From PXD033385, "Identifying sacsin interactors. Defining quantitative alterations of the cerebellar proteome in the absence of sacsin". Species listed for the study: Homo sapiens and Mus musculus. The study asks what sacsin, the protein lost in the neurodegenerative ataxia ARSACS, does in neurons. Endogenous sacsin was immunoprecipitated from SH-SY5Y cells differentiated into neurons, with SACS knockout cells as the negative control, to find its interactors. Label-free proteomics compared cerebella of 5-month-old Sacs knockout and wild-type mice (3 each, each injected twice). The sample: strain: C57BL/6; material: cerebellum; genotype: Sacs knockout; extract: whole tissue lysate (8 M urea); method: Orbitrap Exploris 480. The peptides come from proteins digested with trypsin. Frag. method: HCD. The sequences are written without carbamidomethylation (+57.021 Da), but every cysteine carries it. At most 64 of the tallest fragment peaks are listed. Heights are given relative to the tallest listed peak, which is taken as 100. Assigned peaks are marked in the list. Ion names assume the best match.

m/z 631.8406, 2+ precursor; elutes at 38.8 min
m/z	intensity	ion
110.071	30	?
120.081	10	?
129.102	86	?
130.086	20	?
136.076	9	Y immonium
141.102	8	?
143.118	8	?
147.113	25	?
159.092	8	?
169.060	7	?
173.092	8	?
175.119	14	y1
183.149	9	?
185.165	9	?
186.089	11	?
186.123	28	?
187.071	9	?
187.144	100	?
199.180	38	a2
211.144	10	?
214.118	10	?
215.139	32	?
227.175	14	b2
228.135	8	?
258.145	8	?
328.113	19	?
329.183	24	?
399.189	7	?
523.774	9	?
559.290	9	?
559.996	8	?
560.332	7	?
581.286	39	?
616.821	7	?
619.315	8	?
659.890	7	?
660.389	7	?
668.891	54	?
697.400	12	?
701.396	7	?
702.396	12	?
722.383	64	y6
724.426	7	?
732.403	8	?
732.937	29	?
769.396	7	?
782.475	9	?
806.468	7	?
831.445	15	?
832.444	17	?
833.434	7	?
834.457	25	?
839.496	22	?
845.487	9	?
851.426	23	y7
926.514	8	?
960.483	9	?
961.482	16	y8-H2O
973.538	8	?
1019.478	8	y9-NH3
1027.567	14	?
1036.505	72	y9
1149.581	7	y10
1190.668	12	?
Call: LLGQEPYLSSR, probability 0.99
Modifications: none
Molecular formula: C56H91N15O18
Calculated mass: 1261.6667 Da
Precursor mass error: -0.0 ppm
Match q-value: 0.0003
Measured neutral mass: 1261.667 Da
Order not shown by the fragments: G3-Q4, P6-S10